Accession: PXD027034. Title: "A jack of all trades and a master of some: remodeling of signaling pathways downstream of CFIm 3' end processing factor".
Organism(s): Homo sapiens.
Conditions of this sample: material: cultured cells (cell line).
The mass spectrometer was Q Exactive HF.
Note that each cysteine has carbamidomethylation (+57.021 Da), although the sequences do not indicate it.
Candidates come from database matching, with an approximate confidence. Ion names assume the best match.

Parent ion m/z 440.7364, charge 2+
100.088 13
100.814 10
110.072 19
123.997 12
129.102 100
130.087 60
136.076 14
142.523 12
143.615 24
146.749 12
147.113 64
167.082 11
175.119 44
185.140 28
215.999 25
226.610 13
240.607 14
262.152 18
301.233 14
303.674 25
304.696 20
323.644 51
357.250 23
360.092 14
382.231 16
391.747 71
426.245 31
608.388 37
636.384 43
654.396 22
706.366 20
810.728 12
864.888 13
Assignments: no ion series assigned
Interpretation: unknown
Observed mass: 879.458 Da